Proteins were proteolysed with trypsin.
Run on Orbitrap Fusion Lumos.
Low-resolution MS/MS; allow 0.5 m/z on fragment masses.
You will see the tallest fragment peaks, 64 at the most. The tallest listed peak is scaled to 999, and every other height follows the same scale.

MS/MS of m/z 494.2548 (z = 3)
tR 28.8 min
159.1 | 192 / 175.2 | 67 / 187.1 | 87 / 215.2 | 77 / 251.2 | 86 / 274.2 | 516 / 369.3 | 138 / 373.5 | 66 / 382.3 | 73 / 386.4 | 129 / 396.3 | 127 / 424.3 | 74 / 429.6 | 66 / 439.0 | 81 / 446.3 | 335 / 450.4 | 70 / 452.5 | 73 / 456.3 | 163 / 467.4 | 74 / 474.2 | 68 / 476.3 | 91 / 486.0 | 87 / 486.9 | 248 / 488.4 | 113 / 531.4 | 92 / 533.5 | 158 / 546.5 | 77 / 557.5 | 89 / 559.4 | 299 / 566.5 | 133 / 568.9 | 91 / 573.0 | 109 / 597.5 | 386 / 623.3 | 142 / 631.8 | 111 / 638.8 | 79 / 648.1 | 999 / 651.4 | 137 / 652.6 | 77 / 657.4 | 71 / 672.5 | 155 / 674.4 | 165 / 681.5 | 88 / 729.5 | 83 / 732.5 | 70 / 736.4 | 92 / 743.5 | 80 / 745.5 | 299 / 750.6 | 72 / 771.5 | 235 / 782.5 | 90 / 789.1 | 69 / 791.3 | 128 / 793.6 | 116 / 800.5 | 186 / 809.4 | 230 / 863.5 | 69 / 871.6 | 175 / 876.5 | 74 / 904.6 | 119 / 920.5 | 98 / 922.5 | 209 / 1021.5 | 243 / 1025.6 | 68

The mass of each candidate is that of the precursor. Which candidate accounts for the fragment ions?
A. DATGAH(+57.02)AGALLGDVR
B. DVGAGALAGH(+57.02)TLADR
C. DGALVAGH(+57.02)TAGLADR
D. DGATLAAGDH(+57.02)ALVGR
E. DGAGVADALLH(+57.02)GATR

Answer A: DATGAH(+57.02)AGALLGDVR.

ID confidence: 90%
Fragment ions: a2 159.1, y1 175.2, b2 187.1, y2 274.2, b9-H2O²⁺ 396.3, y4 446.3, parent-H2O³⁺ 488.4, y10²⁺ 533.5, y5 559.4, y11²⁺ 568.9, y12²⁺ 597.5, y13²⁺ 648.1, y6 672.5, y14-H2O²⁺ 674.4, y7 743.5, y8-H2O 782.5, b9-H2O 791.3, y8 800.5, b9 809.4, y9 871.6, b10 922.5